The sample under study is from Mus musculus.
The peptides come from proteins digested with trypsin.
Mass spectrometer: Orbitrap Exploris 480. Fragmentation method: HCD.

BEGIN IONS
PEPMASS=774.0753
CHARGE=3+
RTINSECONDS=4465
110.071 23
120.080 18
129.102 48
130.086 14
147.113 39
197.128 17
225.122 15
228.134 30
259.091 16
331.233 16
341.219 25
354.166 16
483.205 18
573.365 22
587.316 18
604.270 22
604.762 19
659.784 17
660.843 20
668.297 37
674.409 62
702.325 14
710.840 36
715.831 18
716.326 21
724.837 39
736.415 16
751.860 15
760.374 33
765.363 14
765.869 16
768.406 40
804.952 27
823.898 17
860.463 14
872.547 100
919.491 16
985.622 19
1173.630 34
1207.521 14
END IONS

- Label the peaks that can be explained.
  Imm-H at 110.071, y1-H2O at 129.102, y1-NH3 at 130.086, y1 at 147.113, a2 at 197.128, b2 at 225.122, internal-EE at 259.091, y3 at 331.233, internal-QLV at 341.219, b3 at 354.166, b4 at 483.205, y5 at 573.365, b10²⁺ at 604.270, b11-NH3²⁺ at 659.784, b11²⁺ at 668.297, y6 at 674.409, b12-H2O²⁺ at 715.831, b12-NH3²⁺ at 716.326, b12²⁺ at 724.837, y13²⁺ at 736.415, b13-H2O²⁺ at 765.363, b13-NH3²⁺ at 765.869, parent-NH3³⁺ at 768.406, y14²⁺ at 804.952, b14²⁺ at 823.898, y15-NH3²⁺ at 860.463, y8 at 872.547, y16²⁺ at 919.491, y9 at 985.622, b10 at 1207.521

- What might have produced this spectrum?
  {"[Gln->pyro-Glu]-QLEETQHDKDQLVVTIEALK": "confident, 99%"}